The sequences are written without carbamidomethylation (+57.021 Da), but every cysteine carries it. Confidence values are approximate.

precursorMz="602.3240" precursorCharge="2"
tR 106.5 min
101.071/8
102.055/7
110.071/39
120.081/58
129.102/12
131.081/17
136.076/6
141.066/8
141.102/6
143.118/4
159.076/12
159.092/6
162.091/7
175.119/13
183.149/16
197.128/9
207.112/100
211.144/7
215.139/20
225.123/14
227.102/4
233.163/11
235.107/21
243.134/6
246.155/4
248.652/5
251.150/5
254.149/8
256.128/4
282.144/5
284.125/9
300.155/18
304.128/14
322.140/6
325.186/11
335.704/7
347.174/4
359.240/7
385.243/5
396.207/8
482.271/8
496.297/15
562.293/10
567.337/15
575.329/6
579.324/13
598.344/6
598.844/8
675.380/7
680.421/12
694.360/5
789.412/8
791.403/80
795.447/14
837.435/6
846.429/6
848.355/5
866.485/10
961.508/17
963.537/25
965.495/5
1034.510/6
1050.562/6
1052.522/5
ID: ELGLPDSFIGR, probability 0.99
Modified residues: none | Formula: C54H86N14O17 | Calculated monoisotopic mass: 1202.6295 Da | Precursor mass error: +3.2 ppm | Bond coverage: 5 of 10 | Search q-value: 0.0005 | Neutral mass: 1202.633 Da
Fragment matches: y7 791.403 | Imm-F 120.081 | a2 215.139 | b3 300.155 | y9 961.508 | b2-H2O 225.123 | y5 579.324 | y1 175.119 | y5-NH3 562.293 | y7^2 396.207 | a1 102.055 | b2 243.134 | b3-H2O 282.144
Probable co-eluting peptide: SFSAPINLHFDQSPADLAHLAR/4 at m/z 602.56, with b2 235.107 | y2 246.155 | b3 322.140 | y3 359.240 | y4 496.297 | y5 567.337 | y6 680.421 | y7 795.447 | y8 866.485 | y9 963.537 | y10 1050.562

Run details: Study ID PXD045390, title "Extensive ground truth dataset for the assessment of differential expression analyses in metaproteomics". For digestion, trypsin was used. Setup: Orbitrap Exploris 480, HCD.